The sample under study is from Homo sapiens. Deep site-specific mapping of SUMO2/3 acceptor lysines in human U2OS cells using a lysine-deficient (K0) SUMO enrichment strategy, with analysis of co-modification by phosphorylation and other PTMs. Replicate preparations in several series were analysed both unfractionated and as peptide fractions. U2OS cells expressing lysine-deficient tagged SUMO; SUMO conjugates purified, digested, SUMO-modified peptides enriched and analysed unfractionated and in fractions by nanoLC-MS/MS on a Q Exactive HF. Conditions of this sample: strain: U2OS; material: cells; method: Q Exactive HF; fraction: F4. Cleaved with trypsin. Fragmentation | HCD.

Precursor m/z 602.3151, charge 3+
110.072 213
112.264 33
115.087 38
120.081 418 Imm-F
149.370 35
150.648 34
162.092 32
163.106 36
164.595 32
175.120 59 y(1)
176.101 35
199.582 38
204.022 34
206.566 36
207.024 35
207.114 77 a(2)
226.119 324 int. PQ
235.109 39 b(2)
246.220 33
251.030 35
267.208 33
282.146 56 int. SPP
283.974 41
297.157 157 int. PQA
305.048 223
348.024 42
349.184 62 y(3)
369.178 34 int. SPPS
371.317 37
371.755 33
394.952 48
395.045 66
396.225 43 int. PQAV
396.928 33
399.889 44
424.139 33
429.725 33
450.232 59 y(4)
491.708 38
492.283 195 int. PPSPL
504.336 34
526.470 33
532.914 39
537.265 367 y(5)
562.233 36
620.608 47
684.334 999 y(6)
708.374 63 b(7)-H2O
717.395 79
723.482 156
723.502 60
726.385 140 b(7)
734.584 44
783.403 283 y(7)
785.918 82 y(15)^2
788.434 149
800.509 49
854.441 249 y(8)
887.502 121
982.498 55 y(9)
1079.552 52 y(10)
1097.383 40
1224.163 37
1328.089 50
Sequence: FSPPSPLPQAVFSTSSR
How sure: confident
Modifications: none
Elemental formula: C82H125N21O25
Protein: Transcriptional enhancer factor TEF-5 (TEAD3, Q99594)
Organism: Homo sapiens